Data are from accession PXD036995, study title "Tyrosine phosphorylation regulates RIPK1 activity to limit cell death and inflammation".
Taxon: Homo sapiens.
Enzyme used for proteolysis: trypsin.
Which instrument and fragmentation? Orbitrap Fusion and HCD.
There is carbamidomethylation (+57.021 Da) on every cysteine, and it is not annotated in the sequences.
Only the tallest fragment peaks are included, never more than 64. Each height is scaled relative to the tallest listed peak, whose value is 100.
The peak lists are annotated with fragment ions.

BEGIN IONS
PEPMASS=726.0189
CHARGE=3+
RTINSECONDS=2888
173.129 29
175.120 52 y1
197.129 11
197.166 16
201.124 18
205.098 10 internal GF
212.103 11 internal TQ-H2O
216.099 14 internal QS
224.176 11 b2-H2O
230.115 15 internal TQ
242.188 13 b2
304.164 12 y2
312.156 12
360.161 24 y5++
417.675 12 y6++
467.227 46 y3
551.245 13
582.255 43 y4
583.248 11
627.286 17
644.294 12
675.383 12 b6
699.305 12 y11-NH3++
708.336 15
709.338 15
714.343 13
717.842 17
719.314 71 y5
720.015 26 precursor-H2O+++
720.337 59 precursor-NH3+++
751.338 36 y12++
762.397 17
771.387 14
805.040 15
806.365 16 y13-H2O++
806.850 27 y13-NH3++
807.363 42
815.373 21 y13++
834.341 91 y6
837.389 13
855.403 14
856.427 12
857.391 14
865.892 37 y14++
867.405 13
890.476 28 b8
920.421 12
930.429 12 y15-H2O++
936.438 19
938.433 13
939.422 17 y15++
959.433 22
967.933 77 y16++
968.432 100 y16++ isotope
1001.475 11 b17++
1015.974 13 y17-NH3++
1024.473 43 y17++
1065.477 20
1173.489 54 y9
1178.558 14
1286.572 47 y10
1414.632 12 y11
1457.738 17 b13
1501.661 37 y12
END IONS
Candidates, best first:
1) KLGFTQSQID(-h2o)EIDHDYER | 60%
2) KLGFTQSQIDE(-h2o)IDHDYER | 25%
Protein's organism: Homo sapiens